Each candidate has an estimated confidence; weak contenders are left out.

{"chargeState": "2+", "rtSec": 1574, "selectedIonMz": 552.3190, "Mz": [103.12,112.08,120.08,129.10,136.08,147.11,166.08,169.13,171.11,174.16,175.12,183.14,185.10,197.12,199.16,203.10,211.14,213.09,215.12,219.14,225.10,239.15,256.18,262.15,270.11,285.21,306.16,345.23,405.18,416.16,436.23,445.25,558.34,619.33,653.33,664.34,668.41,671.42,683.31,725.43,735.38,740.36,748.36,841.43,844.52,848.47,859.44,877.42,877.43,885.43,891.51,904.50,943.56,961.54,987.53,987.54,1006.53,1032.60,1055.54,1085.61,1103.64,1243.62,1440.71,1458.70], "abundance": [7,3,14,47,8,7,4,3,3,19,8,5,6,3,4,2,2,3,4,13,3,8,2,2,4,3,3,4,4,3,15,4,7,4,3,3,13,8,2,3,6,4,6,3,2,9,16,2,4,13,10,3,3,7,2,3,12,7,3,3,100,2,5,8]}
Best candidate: VRIAIN(deam)GFGR 0.99
Modifications: deamidation on N6 | Molecular formula: C49H82N16O13 | Precursor error: -1.2 ppm | Explained intensity: 37% | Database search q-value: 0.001 | Stretches of unproven order: V1-R2, I5-N6, F8-G9
Fragment matches:
immonium F: 120.08
y1: 175.12
b2-NH3: 239.15
b2: 256.18
y4: 436.23
y6: 664.34
b6: 668.41
b7: 725.43
y7: 735.38
y8: 848.47
y9-NH3: 987.53
precursor: 1103.64

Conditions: The sample was digested using trypsin.